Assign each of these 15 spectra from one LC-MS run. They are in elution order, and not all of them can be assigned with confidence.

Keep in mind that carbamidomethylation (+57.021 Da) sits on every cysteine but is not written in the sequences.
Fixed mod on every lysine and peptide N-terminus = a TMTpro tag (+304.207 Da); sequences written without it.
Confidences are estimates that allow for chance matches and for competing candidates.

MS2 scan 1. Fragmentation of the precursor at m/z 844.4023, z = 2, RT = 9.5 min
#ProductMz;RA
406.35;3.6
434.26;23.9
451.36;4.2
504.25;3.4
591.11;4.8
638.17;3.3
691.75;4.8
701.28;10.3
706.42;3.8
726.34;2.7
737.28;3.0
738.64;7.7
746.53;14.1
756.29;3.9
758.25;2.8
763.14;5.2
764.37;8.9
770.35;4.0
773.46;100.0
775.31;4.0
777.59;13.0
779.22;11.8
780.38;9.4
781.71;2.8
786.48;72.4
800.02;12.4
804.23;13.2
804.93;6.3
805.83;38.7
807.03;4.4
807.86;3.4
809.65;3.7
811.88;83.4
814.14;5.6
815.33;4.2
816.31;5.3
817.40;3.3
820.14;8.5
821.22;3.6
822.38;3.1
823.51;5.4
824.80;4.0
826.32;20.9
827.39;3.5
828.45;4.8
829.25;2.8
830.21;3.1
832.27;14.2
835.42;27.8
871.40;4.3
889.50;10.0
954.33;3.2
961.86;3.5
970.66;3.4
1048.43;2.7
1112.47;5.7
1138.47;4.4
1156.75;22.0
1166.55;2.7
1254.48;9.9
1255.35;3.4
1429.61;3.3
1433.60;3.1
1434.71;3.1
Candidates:
* EPSTTS[+79.9663]GGGQLNR (60%)
* EPST[+79.9663]TSGGGQLNR (10%)
* EPS[+79.9663]TTSGGGQLNR (10%)
* EPSTT[+79.9663]SGGGQLNR (5%)
Annotated peaks, taking the likeliest candidate:
1254.48: y12
434.26: b1
820.14: b5
770.35: y8-H3PO4
871.40: y9-H3PO4
1156.75: y12-H3PO4
889.50: b6-H3PO4
701.28: y7 or b4-H2O
835.42: parent-H2O²⁺
821.22: b5 iso1
1255.35: y12 iso1

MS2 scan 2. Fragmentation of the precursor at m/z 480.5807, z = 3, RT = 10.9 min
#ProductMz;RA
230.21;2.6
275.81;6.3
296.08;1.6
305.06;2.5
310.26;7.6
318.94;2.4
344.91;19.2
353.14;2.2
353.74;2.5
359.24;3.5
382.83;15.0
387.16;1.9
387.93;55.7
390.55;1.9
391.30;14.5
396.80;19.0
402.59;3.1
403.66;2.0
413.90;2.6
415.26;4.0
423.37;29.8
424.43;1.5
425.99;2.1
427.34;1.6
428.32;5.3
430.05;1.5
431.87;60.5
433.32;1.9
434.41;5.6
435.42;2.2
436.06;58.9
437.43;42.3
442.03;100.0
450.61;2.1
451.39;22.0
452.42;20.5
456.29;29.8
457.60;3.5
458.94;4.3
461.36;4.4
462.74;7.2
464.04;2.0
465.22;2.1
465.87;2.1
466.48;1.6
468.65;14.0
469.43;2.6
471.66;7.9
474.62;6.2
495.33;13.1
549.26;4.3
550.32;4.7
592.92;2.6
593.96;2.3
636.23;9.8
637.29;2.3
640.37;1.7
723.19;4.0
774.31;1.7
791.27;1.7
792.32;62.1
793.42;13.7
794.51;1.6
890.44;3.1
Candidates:
* EDSSS[+79.9663]VK (75%)
* EDSS[+79.9663]SVK (25%)
Annotated peaks, taking the likeliest candidate:
451.39: y1
550.32: y2
549.26: b2
636.23: b3
890.44: b5
310.26: y3-H3PO4²⁺
792.32: b5-H3PO4
396.80: b5-H3PO4²⁺
637.29: b3 iso1
793.42: b5-H3PO4 iso1

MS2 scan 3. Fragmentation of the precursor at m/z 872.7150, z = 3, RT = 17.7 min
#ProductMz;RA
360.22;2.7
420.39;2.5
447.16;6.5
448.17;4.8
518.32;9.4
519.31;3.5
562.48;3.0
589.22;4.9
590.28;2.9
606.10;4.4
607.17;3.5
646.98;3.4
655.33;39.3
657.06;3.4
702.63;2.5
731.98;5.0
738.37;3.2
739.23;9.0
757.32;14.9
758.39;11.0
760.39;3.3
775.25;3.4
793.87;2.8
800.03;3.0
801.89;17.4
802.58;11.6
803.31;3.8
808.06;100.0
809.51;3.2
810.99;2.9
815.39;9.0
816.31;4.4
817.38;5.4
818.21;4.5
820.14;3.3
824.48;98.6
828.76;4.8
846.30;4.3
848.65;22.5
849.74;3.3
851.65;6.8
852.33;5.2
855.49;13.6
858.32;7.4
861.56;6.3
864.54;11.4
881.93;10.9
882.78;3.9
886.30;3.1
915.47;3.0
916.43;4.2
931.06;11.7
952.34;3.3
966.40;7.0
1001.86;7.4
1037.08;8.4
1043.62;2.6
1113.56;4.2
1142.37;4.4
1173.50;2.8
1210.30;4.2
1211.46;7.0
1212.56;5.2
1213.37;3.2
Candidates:
* ASVAS[+79.9663]DPES[+79.9663]PPGGNEPAAASGQR (60%)
* AS[+79.9663]VASDPES[+79.9663]PPGGNEPAAASGQR (30%)
Annotated peaks, taking the likeliest candidate:
360.22: y3
447.16: y4
518.32: y5
589.22: y6
757.32: y8
886.30: y9
1211.46: y13
738.37: y15²⁺
915.47: b6
739.23: y8-H2O
817.38: b6-H3PO4
802.58: y17-H3PO4²⁺ or y16²⁺
519.31: y5 iso1

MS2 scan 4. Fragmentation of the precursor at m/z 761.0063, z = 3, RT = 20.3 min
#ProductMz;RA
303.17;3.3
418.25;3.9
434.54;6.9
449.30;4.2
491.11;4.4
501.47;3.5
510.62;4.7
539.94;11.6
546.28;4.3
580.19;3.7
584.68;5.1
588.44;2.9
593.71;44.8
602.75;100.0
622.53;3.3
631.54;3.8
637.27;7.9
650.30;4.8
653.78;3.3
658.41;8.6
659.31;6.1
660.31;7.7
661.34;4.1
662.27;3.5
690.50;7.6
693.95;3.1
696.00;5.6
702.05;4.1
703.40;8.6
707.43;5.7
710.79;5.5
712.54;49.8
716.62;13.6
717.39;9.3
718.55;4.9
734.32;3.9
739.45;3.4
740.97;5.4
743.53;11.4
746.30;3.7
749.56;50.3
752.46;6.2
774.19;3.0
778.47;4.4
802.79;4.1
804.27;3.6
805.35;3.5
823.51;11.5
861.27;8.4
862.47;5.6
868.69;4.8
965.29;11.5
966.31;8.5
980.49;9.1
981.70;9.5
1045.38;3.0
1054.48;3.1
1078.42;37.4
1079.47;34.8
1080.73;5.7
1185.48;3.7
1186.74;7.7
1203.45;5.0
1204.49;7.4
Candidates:
* AYS[+79.9663]GSDLPSGTGSGGGGADGAR (55%)
* AYSGS[+79.9663]DLPSGTGSGGGGADGAR (40%)
Annotated peaks, taking the likeliest candidate:
303.17: y3
418.25: y4
546.28: y6
660.31: y8
804.27: y10
861.27: y11
1203.45: y15
602.75: y15²⁺
716.62: y17²⁺
965.29: b6
1078.42: b7
539.94: b7²⁺
710.79: b11²⁺
739.45: b12²⁺
752.46: b5-H3PO4
980.49: b7-H3PO4
690.50: b12-H3PO4²⁺
661.34: y8 iso1
862.47: y11 iso1
966.31: b6 iso1

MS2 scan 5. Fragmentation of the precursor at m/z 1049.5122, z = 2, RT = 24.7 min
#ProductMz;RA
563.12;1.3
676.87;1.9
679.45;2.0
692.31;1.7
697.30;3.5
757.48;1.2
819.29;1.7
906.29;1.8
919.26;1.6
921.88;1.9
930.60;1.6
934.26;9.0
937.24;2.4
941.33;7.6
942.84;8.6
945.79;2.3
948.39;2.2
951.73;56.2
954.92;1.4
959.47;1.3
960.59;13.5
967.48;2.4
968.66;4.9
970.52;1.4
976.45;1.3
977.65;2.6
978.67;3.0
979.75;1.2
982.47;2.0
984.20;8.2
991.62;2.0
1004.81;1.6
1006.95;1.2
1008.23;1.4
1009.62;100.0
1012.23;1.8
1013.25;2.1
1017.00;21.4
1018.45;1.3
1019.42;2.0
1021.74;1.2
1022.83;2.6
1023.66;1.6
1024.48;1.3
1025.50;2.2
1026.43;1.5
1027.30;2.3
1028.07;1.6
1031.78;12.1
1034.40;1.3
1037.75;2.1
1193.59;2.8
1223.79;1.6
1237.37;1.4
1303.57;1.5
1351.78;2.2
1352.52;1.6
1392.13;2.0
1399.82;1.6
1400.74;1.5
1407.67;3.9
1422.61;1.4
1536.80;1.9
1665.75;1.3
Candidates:
* RQS[+79.9663]VELHS[+79.9663]PQSLPR (70%)
* RQS[+79.9663]VELHSPQS[+79.9663]LPR (15%)
Annotated peaks, taking the likeliest candidate:
697.30: y6
757.48: b4-H3PO4
967.48: b5-NH3
1303.57: b8-H3PO4
1400.74: b9-H3PO4
984.20: b5 or y8-NH3

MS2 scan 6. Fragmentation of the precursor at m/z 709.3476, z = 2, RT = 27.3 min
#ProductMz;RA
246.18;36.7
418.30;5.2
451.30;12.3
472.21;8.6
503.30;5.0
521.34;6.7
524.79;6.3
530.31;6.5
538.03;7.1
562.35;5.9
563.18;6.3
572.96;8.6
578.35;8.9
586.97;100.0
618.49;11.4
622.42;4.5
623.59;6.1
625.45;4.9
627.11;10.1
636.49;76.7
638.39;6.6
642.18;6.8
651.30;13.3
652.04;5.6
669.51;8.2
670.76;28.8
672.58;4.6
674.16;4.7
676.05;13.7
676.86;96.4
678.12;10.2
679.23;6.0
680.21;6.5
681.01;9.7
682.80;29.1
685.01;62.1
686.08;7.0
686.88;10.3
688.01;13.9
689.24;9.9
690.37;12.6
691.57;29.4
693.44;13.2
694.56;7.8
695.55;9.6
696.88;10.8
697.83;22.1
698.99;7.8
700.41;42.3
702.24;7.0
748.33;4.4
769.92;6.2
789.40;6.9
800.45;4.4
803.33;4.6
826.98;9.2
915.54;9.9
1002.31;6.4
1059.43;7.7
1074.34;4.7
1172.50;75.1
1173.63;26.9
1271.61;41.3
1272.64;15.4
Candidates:
* QTS[+79.9663]VDSGIVQ (55%)
* QT[+79.9663]SVDSGIVQ (40%)
Annotated peaks, taking the likeliest candidate:
246.18: y2
503.30: y5
618.49: y6
800.45: b4
915.54: b5
1002.31: b6
1059.43: b7
1172.50: b8
1271.61: b9
702.24: b4-H3PO4
700.41: parent-H2O²⁺
1272.64: b9 iso1

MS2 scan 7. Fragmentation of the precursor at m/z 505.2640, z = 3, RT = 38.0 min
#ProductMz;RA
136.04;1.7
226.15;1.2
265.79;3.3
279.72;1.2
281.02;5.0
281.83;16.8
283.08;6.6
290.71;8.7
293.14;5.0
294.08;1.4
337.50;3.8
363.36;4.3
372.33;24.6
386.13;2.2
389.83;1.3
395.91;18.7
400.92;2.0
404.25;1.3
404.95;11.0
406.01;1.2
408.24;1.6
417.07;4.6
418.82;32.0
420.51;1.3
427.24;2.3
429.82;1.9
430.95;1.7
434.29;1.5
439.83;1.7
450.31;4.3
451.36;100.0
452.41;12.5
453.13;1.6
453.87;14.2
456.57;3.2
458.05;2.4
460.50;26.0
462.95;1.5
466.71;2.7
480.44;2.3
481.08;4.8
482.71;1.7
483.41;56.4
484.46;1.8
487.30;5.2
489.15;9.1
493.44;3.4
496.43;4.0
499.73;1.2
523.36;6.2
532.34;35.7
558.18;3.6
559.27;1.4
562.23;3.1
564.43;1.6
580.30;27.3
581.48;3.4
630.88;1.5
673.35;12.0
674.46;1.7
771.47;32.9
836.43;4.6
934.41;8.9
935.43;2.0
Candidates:
* LS[+79.9663]ADYEK (98%)
Precursor mass error: -1.4 ppm
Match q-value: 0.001
Residues the ladder does not order: L1-D4
Annotated peaks:
451.36: y1
580.30: y2
290.71: y2²⁺
372.33: y3²⁺
771.47: b4
386.13: b4²⁺
934.41: b5
532.34: b6²⁺
487.30: b2-H3PO4
673.35: b4-H3PO4
337.50: b4-H3PO4²⁺
836.43: b5-H3PO4
418.82: b5-H3PO4²⁺
483.41: b6-H3PO4²⁺
523.36: b6-H2O²⁺
452.41: y1 iso1
581.48: y2 iso1
674.46: b4-H3PO4 iso1
935.43: b5 iso1

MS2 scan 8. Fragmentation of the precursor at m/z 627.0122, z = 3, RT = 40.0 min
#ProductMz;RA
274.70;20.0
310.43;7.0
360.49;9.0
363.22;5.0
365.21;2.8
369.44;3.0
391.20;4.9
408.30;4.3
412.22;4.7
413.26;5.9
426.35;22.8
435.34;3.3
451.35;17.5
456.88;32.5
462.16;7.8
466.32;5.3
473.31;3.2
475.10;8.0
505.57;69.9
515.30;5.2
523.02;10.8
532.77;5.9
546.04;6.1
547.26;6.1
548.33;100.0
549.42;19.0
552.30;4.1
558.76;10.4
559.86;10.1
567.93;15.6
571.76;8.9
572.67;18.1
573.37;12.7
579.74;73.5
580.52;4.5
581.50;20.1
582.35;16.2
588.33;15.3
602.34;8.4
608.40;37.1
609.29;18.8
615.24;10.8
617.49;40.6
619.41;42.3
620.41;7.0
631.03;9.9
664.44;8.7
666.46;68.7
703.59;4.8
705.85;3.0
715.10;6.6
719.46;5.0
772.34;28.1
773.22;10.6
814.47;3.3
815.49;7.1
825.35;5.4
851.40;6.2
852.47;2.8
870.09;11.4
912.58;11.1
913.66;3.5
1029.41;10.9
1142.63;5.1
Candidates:
* PAETS[+79.9663]PPPVAPK (90%)
Precursor mass error: -0.1 ppm
Residues the ladder does not order: P1-A2, T4-S5
Annotated peaks:
451.35: y1
548.33: y2
274.70: y2²⁺
619.41: y3
815.49: y5
408.30: y5²⁺
912.58: y6
456.88: y6²⁺
505.57: y7²⁺
473.31: b2
602.34: b3
581.50: b8²⁺
631.03: b9²⁺
666.46: b10²⁺
715.10: b11²⁺
772.34: b5-H3PO4
435.34: b6-H3PO4²⁺
617.49: b10-H3PO4²⁺
705.85: b11-H2O²⁺
549.42: y2 iso1
620.41: y3 iso1
773.22: b5-H3PO4 iso1
913.66: y6 iso1

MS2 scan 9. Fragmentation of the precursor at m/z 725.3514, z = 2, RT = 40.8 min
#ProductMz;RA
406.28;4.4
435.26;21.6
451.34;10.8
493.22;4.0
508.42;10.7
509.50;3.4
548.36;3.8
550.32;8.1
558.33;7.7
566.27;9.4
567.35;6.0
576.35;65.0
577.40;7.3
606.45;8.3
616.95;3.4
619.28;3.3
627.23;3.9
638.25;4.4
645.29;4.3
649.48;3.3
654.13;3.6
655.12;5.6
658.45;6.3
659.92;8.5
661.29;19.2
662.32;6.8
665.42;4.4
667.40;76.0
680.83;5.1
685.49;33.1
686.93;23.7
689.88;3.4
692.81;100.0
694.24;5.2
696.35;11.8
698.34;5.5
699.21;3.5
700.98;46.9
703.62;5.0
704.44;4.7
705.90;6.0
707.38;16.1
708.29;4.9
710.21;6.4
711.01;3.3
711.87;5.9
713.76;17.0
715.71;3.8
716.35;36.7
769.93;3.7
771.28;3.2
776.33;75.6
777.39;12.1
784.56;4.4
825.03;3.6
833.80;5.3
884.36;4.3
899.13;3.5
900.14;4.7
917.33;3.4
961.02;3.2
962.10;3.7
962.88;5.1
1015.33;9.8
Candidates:
* TST[+79.9663]PEDFIR (95%)
Precursor mass error: +0.6 ppm
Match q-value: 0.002
Residues the ladder does not order: F7-R9
Annotated peaks:
435.26: y3
550.32: y4
776.33: y6
406.28: b1
493.22: b2
771.28: b4
1015.33: b6
661.29: y5-H2O
576.35: b3-H3PO4
917.33: b6-H3PO4
716.35: parent-H2O²⁺
577.40: b3-H3PO4 iso1
777.39: y6 iso1

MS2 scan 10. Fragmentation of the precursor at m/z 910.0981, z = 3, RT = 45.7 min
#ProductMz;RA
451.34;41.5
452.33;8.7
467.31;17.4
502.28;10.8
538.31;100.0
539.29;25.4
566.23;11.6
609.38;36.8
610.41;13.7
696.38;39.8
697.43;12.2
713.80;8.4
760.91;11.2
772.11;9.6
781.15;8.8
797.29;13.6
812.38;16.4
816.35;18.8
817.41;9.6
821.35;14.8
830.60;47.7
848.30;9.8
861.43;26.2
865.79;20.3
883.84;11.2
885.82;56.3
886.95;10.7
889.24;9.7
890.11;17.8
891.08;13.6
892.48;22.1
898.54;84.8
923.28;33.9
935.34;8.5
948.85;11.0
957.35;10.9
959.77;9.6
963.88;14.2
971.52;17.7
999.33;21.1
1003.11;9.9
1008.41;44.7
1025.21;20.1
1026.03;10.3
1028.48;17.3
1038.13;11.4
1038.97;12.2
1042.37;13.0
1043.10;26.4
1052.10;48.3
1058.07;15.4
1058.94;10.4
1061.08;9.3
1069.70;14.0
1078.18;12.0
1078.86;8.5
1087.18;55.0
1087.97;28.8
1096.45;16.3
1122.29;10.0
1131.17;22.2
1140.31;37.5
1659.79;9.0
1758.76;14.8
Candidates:
* SFNYSPSSS[+79.9663]TSEVSSTSASK (30%)
* SFNYSPSSSTS[+79.9663]EVSSTSASK (25%)
* SFNYS[+79.9663]PSSSTSEVSSTSASK (15%)
* SFNYSPSS[+79.9663]STSEVSSTSASK (15%)
Annotated peaks, taking the likeliest candidate:
451.34: y1
538.31: y2
609.38: y3
696.38: y4
971.52: y7
816.35: b4
923.28: b14²⁺
1096.45: b18²⁺
812.38: y13-H2O²⁺
781.15: b12-H3PO4²⁺
1659.79: b13-H3PO4
830.60: b13-H3PO4²⁺
1087.18: b18-H2O²⁺
957.35: b15-H2O²⁺ or y16²⁺
452.33: y1 iso1
610.41: y3 iso1
697.43: y4 iso1
817.41: b4 iso1

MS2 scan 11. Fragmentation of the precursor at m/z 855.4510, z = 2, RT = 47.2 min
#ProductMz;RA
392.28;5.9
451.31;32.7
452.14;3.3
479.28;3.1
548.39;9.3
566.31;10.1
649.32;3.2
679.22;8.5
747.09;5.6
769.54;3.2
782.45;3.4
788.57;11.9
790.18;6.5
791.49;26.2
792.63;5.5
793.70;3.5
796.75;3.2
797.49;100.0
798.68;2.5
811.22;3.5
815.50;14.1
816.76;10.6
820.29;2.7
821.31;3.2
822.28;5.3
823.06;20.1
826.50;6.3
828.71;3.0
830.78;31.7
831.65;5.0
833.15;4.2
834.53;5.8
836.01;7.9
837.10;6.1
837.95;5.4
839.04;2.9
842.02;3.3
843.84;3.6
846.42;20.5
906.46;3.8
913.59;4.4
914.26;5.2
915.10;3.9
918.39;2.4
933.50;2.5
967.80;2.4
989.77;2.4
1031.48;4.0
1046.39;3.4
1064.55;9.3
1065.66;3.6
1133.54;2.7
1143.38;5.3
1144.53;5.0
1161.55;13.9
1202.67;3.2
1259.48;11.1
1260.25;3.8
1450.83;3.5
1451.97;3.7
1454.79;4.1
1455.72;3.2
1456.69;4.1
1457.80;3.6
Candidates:
* SSS[+79.9663]TGNLLDK (95%)
Precursor mass error: -1.1 ppm
Residues the ladder does not order: T4-G5
Annotated peaks:
566.31: y2
679.22: y3
906.46: y5
1064.55: y7
392.28: b1
479.28: b2
918.39: b6
1031.48: b7
1259.48: b9
1133.54: y8-H3PO4
649.32: b4-H3PO4
820.29: b6-H3PO4
933.50: b7-H3PO4
1161.55: b9-H3PO4
451.31: y1 or a2
548.39: b3-H3PO4 or y2-H2O
846.42: parent-H2O²⁺
1065.66: y7 iso1

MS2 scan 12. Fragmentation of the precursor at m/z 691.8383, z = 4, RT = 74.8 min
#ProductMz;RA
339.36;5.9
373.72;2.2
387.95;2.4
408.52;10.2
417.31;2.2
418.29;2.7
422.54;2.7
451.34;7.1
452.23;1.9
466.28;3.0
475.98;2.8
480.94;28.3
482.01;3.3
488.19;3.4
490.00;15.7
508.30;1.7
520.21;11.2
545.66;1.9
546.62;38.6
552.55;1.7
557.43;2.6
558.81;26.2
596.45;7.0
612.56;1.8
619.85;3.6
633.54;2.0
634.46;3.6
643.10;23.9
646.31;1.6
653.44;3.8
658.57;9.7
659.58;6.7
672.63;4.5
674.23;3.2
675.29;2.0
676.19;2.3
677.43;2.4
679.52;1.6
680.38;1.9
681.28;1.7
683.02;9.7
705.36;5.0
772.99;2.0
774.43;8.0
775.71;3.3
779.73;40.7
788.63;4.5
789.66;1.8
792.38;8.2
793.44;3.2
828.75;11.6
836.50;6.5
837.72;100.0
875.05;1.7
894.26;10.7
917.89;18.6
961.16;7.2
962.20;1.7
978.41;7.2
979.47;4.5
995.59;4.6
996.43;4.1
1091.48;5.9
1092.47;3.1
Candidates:
* ISEASWLPEEHYSSS[+79.9663]PEK (95%)
Precursor mass error: -1.8 ppm
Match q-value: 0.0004
Residues the ladder does not order: S2-E3, P8-S13, P16-E17
Annotated peaks:
451.34: y1
677.43: y3
837.72: y11²⁺
558.81: y11³⁺
894.26: y12²⁺
658.57: y13³⁺
418.29: b1
634.46: b3
705.36: b4
490.00: b6²⁺
1091.48: b7
546.62: b7²⁺
917.89: b13²⁺
961.16: b14²⁺
373.72: y4-H3PO4²⁺
417.31: y5-H3PO4²⁺
779.73: y10-H2O²⁺
774.43: b5-H2O
995.59: b15-H3PO4²⁺
792.38: b5 or b11²⁺
828.75: y11-H2O²⁺ or y11-NH3²⁺
452.23: y1 iso1
1092.47: b7 iso1

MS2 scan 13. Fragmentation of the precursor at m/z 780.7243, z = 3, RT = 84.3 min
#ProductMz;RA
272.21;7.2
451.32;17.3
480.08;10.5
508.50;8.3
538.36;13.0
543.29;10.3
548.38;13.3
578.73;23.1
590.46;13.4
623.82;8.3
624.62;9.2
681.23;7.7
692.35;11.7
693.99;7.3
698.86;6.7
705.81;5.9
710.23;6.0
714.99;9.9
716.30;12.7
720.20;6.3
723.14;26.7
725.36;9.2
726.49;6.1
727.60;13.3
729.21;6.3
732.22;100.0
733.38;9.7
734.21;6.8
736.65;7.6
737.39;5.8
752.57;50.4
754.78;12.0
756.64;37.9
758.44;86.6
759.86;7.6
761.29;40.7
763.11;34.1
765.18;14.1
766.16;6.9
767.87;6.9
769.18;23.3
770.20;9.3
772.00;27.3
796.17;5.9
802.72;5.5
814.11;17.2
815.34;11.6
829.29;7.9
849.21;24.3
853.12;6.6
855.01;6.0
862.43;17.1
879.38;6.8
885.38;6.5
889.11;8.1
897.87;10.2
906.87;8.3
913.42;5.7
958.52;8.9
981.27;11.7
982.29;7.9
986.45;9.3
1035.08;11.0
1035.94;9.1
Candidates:
* IALNLEGCALS[+79.9663]PTSQEPR (90%)
Precursor mass error: -0.3 ppm
Residues the ladder does not order: I1-N4, G7-A9, S11-S14, Q15-E16, P17-R18
Annotated peaks:
272.21: y2
981.27: y8
756.64: y13²⁺
716.30: b4
829.29: b5
958.52: b6
623.82: b9²⁺
906.87: b14²⁺
1035.08: b16²⁺
714.99: b11-H3PO4²⁺
754.78: b11-H2O²⁺
814.11: y7 or b13-H3PO4²⁺
982.29: y8 iso1

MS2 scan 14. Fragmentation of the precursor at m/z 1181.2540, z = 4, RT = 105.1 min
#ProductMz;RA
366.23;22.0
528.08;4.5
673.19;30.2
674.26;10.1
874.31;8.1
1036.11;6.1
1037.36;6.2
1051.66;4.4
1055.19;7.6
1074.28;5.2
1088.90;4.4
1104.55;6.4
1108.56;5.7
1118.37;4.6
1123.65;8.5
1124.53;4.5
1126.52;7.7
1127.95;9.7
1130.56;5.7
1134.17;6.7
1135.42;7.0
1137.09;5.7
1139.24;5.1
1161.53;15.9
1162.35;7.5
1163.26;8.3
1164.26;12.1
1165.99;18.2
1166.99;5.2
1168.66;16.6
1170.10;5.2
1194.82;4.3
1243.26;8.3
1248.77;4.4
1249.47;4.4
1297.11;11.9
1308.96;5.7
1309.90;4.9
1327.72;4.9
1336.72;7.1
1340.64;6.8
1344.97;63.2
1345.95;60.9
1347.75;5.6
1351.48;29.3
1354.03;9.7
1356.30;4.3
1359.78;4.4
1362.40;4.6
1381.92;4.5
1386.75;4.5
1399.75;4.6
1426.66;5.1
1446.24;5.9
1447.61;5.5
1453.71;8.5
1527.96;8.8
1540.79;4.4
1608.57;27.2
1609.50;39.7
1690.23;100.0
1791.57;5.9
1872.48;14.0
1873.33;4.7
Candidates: no reliable match

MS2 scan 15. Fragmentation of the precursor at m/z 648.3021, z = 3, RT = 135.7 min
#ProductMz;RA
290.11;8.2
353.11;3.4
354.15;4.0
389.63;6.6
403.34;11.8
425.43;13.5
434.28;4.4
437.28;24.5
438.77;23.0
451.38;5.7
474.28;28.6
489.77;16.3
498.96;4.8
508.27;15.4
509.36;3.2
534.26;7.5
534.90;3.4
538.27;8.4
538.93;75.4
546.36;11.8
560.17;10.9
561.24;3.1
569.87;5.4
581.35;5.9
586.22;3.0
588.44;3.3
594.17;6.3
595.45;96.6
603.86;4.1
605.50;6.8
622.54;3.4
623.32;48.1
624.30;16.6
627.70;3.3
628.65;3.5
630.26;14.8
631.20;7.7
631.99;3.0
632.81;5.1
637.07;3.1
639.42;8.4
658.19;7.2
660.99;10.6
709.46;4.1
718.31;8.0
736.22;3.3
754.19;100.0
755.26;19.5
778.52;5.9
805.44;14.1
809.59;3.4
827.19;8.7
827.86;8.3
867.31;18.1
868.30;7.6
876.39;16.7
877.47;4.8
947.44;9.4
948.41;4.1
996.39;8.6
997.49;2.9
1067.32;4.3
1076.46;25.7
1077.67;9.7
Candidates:
* SS[+79.9663]VFAAEIMDAFDR (60%)
* S[+79.9663]SVFAAEIMDAFDR (40%)
Annotated peaks, taking the likeliest candidate:
290.11: y2
437.28: y3
508.27: y4
623.32: y5
754.19: y6
867.31: y7
434.28: y7²⁺
996.39: y8
498.96: y8²⁺
1067.32: y9
534.26: y9²⁺
569.87: y10²⁺
658.19: b3
805.44: b4
403.34: b4²⁺
876.39: b5
438.77: b5²⁺
947.44: b6
1076.46: b7
538.93: b7²⁺
595.45: b8²⁺
660.99: b9²⁺
718.31: b10²⁺
827.19: b12²⁺
736.22: y6-H2O
546.36: b8-H3PO4²⁺
630.26: a3
425.43: y7-H2O²⁺ or b6-H3PO4²⁺
489.77: b7-H3PO4²⁺ or y8-H2O²⁺
509.36: y4 iso1
624.30: y5 iso1
755.26: y6 iso1
868.30: y7 iso1
877.47: b5 iso1
948.41: b6 iso1
997.49: y8 iso1

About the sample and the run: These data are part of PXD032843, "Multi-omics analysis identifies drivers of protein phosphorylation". Sample species: Mus musculus. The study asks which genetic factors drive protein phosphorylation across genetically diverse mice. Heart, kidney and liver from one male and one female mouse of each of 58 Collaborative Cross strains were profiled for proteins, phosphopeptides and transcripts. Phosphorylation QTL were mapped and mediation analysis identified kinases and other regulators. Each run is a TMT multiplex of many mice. The peptides come from proteins digested with trypsin. The method of fragmentation was CID. Expect fragment mass errors of up to 0.5 m/z.